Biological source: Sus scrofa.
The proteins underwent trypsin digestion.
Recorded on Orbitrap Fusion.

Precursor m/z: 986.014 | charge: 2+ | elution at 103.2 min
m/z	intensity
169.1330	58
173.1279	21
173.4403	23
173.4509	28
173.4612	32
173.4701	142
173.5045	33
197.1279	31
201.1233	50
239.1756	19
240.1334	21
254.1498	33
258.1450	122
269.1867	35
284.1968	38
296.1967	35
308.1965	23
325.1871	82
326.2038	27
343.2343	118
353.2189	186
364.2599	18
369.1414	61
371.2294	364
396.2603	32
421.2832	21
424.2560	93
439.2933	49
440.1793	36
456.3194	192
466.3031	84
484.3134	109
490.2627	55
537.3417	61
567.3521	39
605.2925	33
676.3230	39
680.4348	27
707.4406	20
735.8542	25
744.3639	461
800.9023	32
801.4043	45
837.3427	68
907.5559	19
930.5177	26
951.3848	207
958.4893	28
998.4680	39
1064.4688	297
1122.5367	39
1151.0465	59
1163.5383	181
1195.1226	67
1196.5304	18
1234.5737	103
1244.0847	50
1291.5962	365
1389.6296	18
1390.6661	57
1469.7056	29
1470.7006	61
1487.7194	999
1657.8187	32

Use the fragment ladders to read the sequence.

At charge 2+, a precursor m/z of 986.014 gives a neutral mass of 1970.013 Da.

y ladder, starting at 19.018 for water plus a proton, read from the C-terminus:
y? 490.2627: +471.2449 = residues left unassigned
y? 605.2925: +115.0298 = D
y? 676.3230: +71.0305 = A
y? 837.3427: +161.0197 = C(+58.01)
y? 951.3848: +114.0421 = N
y? 1064.4688: +113.0840 = L/I
y? 1163.5383: +99.0695 = V
y? 1234.5737: +71.0354 = A
y? 1291.5962: +57.0225 = G
y? 1390.6661: +99.0699 = V
y? 1487.7194: +97.0533 = P
y? 1657.8187: +170.0993 = a gap (could be A + V, or G + L/I, in either order)
Whole peptide (MH+) minus the last y ion: 313.20 = residues left unassigned

In the b series, reading runs from the N-terminus and begins at a proton (1.007):
b2 201.1233: +200.1160 = a gap (could be L/I + S, or T + V, in either order)
b4 371.2294: +170.1061 = a gap (could be A + V, or G + L/I, in either order)
b5 484.3134: +113.0840 = L/I
b7 680.4348: +196.1214 = a gap (could be P + V, in either order)
b? 907.5559: +227.1211 = a gap (could be A + R, or L/I + N, or Q + V, in either order)

Across the two ladders, b 201.1233 to the complement of y 1657.8187: 113.09 = L/I
Across the two ladders, b 371.2294 to the complement of y 1657.8187: 57.02 = G

Combined: [gap 200.1160]LGLPVGAVLNC[Carboxymethyl]AD[gap 471.2449]. These steps give only the mass of each gap. L is written for L/I.

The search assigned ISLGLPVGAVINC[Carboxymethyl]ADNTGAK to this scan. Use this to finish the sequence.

200.1160 = IS (calculated 200.116)
471.2449 = NTGAK (calculated 471.244)
Its calculated mass is 1970.014 Da, and the precursor gives 1970.013.

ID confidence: very high
Annotated peaks:
169.1330	internal PV-CO
173.1279	a2
197.1279	internal PV
201.1233	b2
254.1498	internal PVG
258.1450	y3-NH3
284.1968	internal LGL
296.1967	b3-H2O
325.1871	internal PVGA
343.2343	a4
353.2189	b4-H2O
371.2294	b4
424.2560	internal PVGAV
456.3194	a5
466.3031	b5-H2O
484.3134	b5
490.2627	y5
537.3417	internal PVGAVI
605.2925	y6
676.3230	y7
680.4348	b7
735.8542	y15-NH3(2+)
744.3639	y15(2+)
800.9023	y16(2+)
801.4043	y16(2+) iso1
837.3427	y8
907.5559	b10
951.3848	y9
1064.4688	y10
1163.5383	y11
1234.5737	y12
1291.5962	y13
1390.6661	y14
1469.7056	y15-H2O
1470.7006	y15-NH3
1487.7194	y15
1657.8187	y17